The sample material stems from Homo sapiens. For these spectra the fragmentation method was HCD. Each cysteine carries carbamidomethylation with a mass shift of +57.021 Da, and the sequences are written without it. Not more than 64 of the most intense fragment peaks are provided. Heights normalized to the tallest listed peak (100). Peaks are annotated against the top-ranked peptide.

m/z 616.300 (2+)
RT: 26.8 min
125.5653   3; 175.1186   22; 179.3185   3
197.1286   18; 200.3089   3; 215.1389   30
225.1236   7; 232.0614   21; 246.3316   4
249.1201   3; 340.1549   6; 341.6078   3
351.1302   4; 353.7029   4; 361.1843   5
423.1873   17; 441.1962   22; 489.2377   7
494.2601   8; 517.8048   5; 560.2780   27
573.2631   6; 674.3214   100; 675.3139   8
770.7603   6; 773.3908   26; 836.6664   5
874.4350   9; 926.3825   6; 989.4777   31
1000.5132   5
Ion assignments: 674.3214: y6, 215.1389: a2, 560.2780: y5, 773.3908: y7, 441.1962: b4-H2O, 175.1186: y1, 874.4350: y8, 225.1236: b2-H2O, 489.2377: y4, 340.1549: b3-H2O, 361.1843: y3
Leading candidate: ELDTVNAQADR
P(correct): 0.99
PTMs: none
Chemical formula: C49H82N16O21
Calculated monoisotopic mass: 1230.5840 Da
Neutral mass: 1230.585 Da